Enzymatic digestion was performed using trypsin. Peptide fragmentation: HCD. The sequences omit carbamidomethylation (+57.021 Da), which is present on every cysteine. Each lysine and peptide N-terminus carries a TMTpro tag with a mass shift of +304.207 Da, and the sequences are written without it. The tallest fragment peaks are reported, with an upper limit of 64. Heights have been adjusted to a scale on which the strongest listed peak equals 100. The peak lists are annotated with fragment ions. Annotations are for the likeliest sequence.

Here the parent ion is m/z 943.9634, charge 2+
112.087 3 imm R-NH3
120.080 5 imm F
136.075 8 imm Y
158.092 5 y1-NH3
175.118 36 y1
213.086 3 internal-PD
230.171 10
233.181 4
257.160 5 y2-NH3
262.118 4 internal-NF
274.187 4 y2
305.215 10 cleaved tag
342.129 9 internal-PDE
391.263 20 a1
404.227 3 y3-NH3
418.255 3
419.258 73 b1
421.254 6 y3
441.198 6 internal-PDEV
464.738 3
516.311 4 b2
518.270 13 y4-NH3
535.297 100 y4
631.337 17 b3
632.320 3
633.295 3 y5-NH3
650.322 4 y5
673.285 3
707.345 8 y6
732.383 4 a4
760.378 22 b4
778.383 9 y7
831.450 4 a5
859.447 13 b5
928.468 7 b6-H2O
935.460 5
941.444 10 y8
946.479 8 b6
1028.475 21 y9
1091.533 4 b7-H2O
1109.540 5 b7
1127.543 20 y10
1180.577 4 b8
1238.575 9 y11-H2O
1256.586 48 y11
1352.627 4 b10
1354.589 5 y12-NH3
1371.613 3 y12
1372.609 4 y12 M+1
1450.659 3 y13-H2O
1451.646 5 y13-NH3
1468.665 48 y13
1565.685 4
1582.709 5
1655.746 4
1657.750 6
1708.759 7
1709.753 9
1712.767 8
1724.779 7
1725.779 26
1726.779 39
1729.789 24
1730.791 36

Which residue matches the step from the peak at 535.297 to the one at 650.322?
Here the gap is 115.025, a match for aspartate (D) with its residue mass of 115.027.

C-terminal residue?
Arginine [R].

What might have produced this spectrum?
NPDEVSYAGDNFVR
How sure: firm, 99%

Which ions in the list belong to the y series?
y1, y2, y3, y4, y5, y6, y7, y8, y9, y10, y11, y12 and y13.

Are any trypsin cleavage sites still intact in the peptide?
No site was missed.